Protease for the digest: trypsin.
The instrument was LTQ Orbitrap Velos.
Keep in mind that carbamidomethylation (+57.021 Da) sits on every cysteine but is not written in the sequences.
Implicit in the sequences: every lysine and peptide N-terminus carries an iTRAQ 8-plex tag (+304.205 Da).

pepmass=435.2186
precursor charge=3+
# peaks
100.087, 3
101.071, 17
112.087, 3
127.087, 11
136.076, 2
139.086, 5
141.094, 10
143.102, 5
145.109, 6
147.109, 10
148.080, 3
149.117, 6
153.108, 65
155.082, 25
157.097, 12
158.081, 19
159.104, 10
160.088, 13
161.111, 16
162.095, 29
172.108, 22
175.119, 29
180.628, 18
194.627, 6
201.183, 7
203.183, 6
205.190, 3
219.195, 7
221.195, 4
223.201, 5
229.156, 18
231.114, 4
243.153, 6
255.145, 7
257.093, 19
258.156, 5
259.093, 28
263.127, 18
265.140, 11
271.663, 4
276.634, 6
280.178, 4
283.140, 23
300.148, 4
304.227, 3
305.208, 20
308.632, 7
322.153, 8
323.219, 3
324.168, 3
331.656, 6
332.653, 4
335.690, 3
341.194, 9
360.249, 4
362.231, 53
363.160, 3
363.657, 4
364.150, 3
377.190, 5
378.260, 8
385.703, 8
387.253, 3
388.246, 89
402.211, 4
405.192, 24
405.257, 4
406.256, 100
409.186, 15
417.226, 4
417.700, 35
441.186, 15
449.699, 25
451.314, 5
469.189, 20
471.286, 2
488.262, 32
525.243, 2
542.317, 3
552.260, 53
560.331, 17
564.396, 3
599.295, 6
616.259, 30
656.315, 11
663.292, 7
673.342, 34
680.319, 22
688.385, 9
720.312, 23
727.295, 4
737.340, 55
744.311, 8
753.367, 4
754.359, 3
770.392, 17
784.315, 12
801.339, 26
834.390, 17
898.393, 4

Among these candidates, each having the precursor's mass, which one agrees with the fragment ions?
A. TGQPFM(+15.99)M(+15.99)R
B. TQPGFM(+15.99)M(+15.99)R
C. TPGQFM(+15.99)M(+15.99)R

The answer is C, TPGQFM(+15.99)M(+15.99)R.

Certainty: confident, 99%
Fragment ions:
406.256: b(1)
737.340: y(6)-CH4SO
552.260: y(4)-CH4SO
417.700: y(7)-CH4SO++
616.259: y(4)
175.119: y(1)
801.339: y(6)
449.699: y(7)++
405.192: y(3)-CH4SO
283.140: internal PGQ
680.319: y(5)-CH4SO
469.189: y(3)
101.071: imm. Q
834.390: y(7)-CH4SO
560.331: b(3)
441.186: y(7)-NH3++
784.315: y(6)-NH3
688.385: b(4)
322.153: y(2)
378.260: a(1)
744.311: y(5)
308.632: y(4)++
276.634: y(4)-CH4SO++
258.156: y(2)-CH4SO
898.393: y(7)
727.295: y(5)-NH3
542.317: b(3)-H2O
112.087: imm. R-NH3
364.150: y(5)-NH3++